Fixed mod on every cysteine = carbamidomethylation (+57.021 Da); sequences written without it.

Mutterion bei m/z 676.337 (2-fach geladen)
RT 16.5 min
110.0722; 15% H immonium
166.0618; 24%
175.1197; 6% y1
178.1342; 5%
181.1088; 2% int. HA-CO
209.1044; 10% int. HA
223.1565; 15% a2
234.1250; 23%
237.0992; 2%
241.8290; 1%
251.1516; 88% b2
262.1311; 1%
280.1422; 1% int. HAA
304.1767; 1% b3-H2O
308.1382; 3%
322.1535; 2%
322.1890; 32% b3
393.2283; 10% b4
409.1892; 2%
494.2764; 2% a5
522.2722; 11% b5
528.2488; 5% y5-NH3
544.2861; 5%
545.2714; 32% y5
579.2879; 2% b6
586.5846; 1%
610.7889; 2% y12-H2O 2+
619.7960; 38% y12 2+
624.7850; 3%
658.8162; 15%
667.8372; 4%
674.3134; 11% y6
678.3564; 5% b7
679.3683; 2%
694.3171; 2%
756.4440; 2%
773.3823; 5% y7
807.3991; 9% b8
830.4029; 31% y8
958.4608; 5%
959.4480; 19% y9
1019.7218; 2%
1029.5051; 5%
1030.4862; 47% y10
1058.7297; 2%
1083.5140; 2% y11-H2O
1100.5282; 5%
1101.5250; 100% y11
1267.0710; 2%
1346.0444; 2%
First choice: LHAAEGVEPGSQ(+0.98)R, probability 99%
Mods: deamidation on Q12 | Matched intensity: 81% | Backbone bonds with an ion: 9 of 12

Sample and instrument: The sample was taken from Homo sapiens. Protein cleavage by trypsin. Frag. method: HCD.